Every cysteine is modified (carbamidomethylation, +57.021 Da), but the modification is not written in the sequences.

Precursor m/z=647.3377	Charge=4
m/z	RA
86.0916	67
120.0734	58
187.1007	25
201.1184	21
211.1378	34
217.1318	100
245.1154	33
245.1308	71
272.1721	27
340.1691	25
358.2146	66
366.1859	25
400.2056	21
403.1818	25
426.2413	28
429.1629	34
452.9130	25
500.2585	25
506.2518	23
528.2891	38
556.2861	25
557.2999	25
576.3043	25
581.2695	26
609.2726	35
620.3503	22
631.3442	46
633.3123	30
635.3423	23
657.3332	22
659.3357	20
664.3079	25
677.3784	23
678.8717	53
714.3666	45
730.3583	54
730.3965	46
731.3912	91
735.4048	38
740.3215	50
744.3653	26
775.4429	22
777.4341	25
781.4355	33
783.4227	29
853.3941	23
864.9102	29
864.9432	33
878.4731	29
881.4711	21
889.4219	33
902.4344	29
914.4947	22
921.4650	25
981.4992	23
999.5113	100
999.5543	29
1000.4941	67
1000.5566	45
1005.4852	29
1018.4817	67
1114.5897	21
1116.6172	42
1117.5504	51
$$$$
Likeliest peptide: MIICLEEEVLPFIPSASEHMLK, probability 90%
Modified residues: only the fixed ones; Calculated mass: 2585.2943 Da; Error: +10.6 ppm; Bonds covered: 10 of 21; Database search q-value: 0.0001; Taxon: Homo sapiens; Measured neutral mass: 2585.322 Da; Order not fixed by the main ion series: M1-I2, C4-E7, E8-V9, P11-I13, S15-A16, H19-K22
Ions assigned: 245.13: b2 | 358.21: b3 | 452.91: y12 3+ | 500.26: y9 2+ | 528.29: y4 | 657.33: y5 | 735.40: y13 2+ | 744.37: y6 | 889.42: b7 | 902.43: y8 | 981.50: y9-H2O | 999.51: y9

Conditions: The sample is from Homo sapiens. iPSC protein digest analysed without prefractionation on a two-meter monolithic silica C18 capillary column coupled to a TripleTOF 5600; data searched with ProteinPilot, X!Tandem and Comet against UniProt/Swiss-Prot human. The protease here was trypsin. What were the spectra measured on? TripleTOF 5600.